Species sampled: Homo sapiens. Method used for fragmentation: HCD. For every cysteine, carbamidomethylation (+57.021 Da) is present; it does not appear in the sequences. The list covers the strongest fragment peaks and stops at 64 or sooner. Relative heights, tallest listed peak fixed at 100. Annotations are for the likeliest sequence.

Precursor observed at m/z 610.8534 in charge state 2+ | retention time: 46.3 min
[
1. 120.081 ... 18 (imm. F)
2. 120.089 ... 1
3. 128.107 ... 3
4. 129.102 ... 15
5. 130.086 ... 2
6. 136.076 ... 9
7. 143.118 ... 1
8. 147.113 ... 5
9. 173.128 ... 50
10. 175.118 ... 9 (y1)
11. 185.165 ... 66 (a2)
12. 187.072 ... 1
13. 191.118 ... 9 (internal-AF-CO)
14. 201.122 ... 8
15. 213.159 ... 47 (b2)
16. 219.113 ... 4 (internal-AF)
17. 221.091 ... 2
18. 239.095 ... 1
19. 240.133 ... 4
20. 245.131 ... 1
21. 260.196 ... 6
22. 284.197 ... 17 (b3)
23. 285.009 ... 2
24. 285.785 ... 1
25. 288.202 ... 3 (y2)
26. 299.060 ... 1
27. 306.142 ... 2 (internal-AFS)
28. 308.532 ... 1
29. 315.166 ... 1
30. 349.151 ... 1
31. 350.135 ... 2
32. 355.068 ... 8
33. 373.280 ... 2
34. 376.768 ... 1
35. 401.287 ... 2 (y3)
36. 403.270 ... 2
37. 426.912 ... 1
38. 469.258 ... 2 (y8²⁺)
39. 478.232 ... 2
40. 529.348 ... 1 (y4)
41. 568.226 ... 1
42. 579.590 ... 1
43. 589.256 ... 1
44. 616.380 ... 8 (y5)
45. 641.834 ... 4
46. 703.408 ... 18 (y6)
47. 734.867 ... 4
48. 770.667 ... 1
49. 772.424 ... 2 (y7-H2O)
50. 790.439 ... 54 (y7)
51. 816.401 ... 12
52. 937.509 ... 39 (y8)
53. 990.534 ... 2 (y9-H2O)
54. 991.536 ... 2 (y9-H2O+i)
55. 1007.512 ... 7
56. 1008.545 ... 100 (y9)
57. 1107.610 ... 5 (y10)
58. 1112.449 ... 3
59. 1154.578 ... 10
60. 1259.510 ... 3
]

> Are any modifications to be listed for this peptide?
No, none to report.

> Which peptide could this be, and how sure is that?
LVAFSSSQLLR (0.99)

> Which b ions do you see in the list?
b2 and b3.

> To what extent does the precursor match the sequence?
The calculated m/z comes out at 610.8535, for an error of -0.2 ppm.

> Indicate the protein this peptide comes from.
Zinc finger protein 169 (ZNF169, Q14929), residues 98 to 108.